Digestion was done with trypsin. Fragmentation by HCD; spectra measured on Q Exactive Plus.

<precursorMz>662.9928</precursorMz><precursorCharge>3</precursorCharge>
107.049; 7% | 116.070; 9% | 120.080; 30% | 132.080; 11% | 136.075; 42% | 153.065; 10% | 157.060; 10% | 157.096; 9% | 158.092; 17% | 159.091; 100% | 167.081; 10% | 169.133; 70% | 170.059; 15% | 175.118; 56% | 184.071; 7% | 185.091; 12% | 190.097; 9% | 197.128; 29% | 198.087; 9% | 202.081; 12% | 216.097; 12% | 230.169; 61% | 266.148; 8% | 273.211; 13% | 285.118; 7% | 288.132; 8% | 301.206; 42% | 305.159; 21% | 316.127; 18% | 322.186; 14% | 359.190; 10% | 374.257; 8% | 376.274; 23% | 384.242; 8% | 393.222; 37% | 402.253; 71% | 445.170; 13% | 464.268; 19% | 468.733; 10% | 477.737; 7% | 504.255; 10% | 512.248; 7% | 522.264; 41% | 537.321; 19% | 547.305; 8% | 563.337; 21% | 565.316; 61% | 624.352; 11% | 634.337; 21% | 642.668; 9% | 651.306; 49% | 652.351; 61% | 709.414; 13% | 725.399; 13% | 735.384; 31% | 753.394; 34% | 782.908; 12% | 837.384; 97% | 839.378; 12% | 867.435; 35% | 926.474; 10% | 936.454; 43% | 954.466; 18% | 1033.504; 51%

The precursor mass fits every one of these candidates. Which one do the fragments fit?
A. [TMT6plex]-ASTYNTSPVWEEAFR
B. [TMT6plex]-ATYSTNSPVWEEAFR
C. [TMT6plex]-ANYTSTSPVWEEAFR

Which one? B, [TMT6plex]-ATYSTNSPVWEEAFR.

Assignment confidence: 0.99
Matched peaks: imm F (120.080), imm Y (136.075), internal-SP-CO (157.096), y1-NH3 (158.092), imm W (159.091), internal-SP-H2O (167.081), internal-PV-CO (169.133), y1 (175.118), internal-NS-H2O (184.071), internal-SP (185.091), internal-PV (197.128), internal-TN-H2O (198.087), internal-NS (202.081), internal-TN (216.097), cleaved tag (230.169), a1 (273.211), internal-WE-CO (288.132), b1 (301.206), y2-NH3 (305.159), internal-WE (316.127), y2 (322.186), a2 (374.257), b2-H2O (384.242), y3 (393.222), b2 (402.253), internal-WEE (445.170), y7++ (468.733), y4-H2O (504.255), internal-PVWE (512.248), y4 (522.264), a3 (537.321), b3-H2O (547.305), b3 (565.316), a4 (624.352), b4-H2O (634.337), y5 (651.306), b4 (652.351), a5 (725.399), b5-H2O (735.384), b5 (753.394), y6 (837.384), b6 (867.435), a7 (926.474), y7 (936.454), b7 (954.466), y8 (1033.504)